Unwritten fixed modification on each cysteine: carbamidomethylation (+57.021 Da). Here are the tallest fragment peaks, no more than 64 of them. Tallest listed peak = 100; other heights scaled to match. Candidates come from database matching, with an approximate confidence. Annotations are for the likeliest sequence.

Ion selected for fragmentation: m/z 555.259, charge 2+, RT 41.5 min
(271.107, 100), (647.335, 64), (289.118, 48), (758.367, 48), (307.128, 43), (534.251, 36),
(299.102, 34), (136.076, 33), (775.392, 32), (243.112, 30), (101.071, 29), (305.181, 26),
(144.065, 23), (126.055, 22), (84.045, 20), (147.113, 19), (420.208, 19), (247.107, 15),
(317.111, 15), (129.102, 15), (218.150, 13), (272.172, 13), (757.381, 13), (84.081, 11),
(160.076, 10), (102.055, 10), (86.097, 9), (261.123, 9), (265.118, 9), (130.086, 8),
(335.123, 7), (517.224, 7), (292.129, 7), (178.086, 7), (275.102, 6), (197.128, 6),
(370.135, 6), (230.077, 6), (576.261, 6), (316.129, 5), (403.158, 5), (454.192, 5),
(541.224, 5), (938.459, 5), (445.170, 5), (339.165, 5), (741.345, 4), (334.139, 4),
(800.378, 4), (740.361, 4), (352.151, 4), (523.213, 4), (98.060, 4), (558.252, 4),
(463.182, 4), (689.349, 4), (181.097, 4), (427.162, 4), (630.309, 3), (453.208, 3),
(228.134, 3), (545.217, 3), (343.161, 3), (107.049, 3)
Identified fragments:
647.335: y6+
758.367: y7-NH3+
307.128: a2+
534.251: y5+
136.076: imm Y
775.392: y7+
101.071: imm Q
305.181: y3+
144.065: a1+
84.045: imm E-H2O
147.113: y1+
420.208: y4+
317.111: b2-H2O+
129.102: y1-H2O+
218.150: y2+
757.381: y7-H2O+
84.081: imm K-NH3
102.055: imm E
86.097: imm L/I
130.086: y1-NH3+
335.123: b2+
517.224: y5-NH3+
292.129: int. YQ
230.077: int. ND
576.261: b4+
938.459: y8+
445.170: b3-H2O+
558.252: b4-H2O+
463.182: b3+
630.309: y6-NH3+
228.134: int. LN
343.161: int. LND
Peptide: (+42.01)-EYQLNDSAK, 0.75
Neutral mass: 1108.503 Da

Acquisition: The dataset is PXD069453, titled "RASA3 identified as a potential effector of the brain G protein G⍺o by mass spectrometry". The specimen is from Mus musculus. Sample details: material: whole brain lysate immunoprecipitate; treatment: anti-Gαo IP, GTPγS; dose: 100 µM nucleotide; extract: gel plug in-gel tryptic digest. The protein sample was treated with trypsin for digestion. Instrument | Q Exactive Plus.